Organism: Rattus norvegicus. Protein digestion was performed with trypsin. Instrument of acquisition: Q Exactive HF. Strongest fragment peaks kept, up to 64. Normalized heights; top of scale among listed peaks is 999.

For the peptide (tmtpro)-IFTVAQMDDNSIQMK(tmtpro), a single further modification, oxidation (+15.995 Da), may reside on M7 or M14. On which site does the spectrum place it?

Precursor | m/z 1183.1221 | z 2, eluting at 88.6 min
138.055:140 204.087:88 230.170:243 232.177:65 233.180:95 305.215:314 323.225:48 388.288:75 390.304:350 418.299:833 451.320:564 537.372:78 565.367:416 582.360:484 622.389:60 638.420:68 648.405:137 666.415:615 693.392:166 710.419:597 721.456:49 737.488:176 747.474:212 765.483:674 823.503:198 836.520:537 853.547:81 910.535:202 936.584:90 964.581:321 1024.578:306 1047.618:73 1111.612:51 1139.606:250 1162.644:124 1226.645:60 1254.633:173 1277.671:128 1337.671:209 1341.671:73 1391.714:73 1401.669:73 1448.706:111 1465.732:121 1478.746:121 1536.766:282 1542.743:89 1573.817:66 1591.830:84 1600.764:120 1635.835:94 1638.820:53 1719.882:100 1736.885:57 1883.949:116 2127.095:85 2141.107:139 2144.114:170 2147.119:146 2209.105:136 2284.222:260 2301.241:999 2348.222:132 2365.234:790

The peptide is (tmtpro)-IFTVAQM(ox)DDNSIQMK(tmtpro), with the modification on M7. The signal assigned to y2 at 582.360, y3 at 710.419 and y6 at 1024.578 is compatible with M7 and not with M14.

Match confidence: high, 99%
What each peak is: 418.299: b1, 2365.234: prec, 765.483: b4, 666.415: b3, 710.419: y3, 451.320: y1, 836.520: b5, 582.360: y2, 565.367: b2, 390.304: a1, 964.581: b6, 305.215: whole tag, 1024.578: y6, 1536.766: y11-64, 1139.606: y7, 747.474: b4-18, 1337.671: y9-64, 910.535: y5, 823.503: y4, 737.488: a4, 1254.633: y8, 693.392: y3-17, 648.405: b3-18, 1277.671: b9-64, 1162.644: b8-64, 1478.746: b11-64, 1465.732: y10-64, 1600.764: y11, 1883.949: y14-64, 1719.882: b13-64, 1635.835: y12-64, 936.584: a6, 1542.743: b11, 1591.830: b12-64, 537.372: a2, 1391.714: b10-64, 1047.618: b7-64, 1401.669: y9, 1341.671: b9, 638.420: a3, 1226.645: b8, 1736.885: y13-64, 1111.612: b7